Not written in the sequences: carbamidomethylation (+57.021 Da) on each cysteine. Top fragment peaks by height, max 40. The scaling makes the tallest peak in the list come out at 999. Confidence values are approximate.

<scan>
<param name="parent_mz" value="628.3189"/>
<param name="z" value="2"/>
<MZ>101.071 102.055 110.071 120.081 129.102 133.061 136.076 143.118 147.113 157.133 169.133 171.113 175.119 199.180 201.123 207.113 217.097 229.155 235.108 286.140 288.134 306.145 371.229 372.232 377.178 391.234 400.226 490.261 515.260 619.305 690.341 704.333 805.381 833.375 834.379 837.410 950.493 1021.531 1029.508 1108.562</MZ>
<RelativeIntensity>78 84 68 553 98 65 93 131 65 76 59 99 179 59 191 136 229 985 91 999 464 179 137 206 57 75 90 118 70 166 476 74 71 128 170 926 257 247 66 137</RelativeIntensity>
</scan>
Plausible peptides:
  FSALFAELSDR [99%]
Molecular formula: C57H86N14O18 | Intensity explained: 53% | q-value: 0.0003 | Measured neutral mass: 1254.623 Da | Stretches of unproven order: S9-D10
Ions assigned: {"imm E": 102.055, "imm F": 120.081, "y1": 175.119, "LS internal": 201.123, "a2": 207.113, "b2-H2O": 217.097, "b2": 235.108, "b3-H2O": 288.134, "b3": 306.145, "y3": 377.178, "y4": 490.261, "y5": 619.305, "y6": 690.341, "y7": 837.410, "y8": 950.493, "y9": 1021.531, "y10": 1108.562}

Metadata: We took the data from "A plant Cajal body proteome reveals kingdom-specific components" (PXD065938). The sample was taken from Nicotiana benthamiana. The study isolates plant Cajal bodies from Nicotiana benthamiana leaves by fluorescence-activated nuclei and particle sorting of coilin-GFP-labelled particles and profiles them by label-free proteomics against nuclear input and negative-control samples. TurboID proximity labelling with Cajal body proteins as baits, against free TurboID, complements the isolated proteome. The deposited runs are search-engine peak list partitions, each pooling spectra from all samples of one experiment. Conditions of this sample: material: leaf nuclear fractions and isolated Cajal bodies; extract: fluorescence-activated sorted nuclei and particles, crosslink reversed; method: label-free, Orbitrap Exploris 480, top20 HCD; pooled peak list. Protease: trypsin. Processing: isotope clusters collapsed and converted to charge 1; other peaks left as measured.